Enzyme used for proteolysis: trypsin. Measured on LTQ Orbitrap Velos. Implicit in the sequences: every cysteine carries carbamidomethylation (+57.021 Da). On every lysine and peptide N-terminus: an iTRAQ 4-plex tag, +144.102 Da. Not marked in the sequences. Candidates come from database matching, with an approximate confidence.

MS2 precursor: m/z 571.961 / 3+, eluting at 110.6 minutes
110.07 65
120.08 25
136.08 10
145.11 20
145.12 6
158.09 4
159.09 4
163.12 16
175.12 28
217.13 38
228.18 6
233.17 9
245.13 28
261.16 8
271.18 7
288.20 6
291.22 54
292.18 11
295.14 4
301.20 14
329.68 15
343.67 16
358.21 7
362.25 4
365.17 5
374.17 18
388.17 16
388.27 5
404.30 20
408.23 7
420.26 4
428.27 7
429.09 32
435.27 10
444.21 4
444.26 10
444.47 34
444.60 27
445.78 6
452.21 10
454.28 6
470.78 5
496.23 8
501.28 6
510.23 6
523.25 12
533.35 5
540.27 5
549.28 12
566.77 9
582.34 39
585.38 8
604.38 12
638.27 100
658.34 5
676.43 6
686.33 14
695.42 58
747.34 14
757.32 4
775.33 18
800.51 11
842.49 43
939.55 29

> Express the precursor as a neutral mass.
1712.861 Da, i.e. (m/z − 1.00728) × 3.

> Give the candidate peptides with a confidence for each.
FCADHPFLFFIR (secure, 99%)

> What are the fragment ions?
110.07 = imm(H), 120.08 = imm(F), 145.11 = tag ion, 158.09 = y1-NH3, 175.12 = y1, 217.13 = PF-CO internal, 233.17 = FL-CO internal, 245.13 = PF internal, 261.16 = FL internal, 271.18 = y2-NH3, 288.20 = y2, 292.18 = b1, 295.14 = FF internal, 358.21 = PFL internal, 388.17 = b5(2+), 408.23 = FLF internal, 435.27 = y3, 452.21 = b2, 510.23 = b7(2+), 523.25 = b3, 566.77 = b8(2+), 582.34 = y4, 638.27 = b4, 695.42 = y5, 747.34 = a5, 757.32 = b5-H2O, 775.33 = b5, 842.49 = y6, 939.55 = y7

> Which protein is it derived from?
Serpin B8 (SERPINB8, P50452), residues 347 to 358; it is shared, with other genes numbering 1.

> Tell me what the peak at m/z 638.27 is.
The peak at m/z 638.27 belongs to b4, i.e. the first 4 residues (FCAD), charge 1+.